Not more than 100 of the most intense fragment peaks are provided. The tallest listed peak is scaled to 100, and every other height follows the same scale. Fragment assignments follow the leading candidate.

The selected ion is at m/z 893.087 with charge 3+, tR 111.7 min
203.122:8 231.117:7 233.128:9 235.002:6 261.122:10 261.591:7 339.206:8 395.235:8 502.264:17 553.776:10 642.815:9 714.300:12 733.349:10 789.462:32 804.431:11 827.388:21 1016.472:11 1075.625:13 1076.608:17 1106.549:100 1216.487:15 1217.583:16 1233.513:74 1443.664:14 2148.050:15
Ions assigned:
733.35: y6
1106.55: y9 +PYI
553.78: y9(2+)
1233.51: b11
1443.66: b13 +PI
1217.58: y10-NH3
1216.49: b11-NH3
233.13: int(PY-CO)
261.12: int(PY)
502.26: int(IQPY)
Interpretation: NSDTVHDFTTDPIQPYIDGEWVK 60%
Precursor neutral mass: 2676.239 Da

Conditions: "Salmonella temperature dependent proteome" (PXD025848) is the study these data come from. The sample was taken from Salmonella enterica subsp. enterica serovar Typhimurium str. 14028S. Experimental condition: strain: 14028s (NCTC 12023); genotype: wild type; material: whole cell lysate; treatment: growth temperature 20 °C; medium: LB medium. Digestion: trypsin. Mass spectrometer used: Q Exactive.